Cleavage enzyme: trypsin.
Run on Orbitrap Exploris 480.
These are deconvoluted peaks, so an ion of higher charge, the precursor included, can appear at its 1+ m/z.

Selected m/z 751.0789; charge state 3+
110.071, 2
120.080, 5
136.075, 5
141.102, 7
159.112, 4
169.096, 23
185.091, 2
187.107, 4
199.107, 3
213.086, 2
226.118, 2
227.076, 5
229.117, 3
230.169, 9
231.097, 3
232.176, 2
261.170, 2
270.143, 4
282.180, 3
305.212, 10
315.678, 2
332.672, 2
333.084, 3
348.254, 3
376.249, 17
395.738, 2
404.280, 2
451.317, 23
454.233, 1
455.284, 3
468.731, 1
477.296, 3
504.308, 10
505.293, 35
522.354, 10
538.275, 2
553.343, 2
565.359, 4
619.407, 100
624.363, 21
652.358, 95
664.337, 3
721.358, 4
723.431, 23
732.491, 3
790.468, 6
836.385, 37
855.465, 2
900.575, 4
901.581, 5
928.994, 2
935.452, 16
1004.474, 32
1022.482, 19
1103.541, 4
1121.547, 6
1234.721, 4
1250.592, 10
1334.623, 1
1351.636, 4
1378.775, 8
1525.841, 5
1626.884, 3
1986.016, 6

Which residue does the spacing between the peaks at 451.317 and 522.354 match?
The peaks are 71.037 apart, matching alanine (A) with residue mass 71.037.

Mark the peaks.
internal PA-CO 141.102
internal VS-CO 159.112
internal PA 169.096
internal VS 187.107
internal TP 199.107
internal ET-H2O 213.086
internal VE 229.117
internal ET 231.097
internal TPA 270.143
internal PAI 282.180
intact tag 305.212
internal C(cam)GD 333.084
a1 348.254
b1 376.249
y1 451.317
b2 504.308
y2 522.354
y3 619.407
b3 664.337
b4 721.358
y4 732.491
b5 836.385
y6 900.575
b6 935.452
b7-H2O 1004.474
b7 1022.482
b8-H2O 1103.541
b8 1121.547
b9 1250.592
b10-NH3 1334.623
b10 1351.636

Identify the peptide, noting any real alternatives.
1) (tmtpro)-AQC(cam)GDVSVETPAIPAK(tmtpro) (99%)

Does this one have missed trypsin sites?
The peptide contains none.

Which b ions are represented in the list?
b1, b2, b3, b4, b5, b6, b7, b8, b9 and b10.

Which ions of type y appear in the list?
y1, y2, y3, y4 and y6.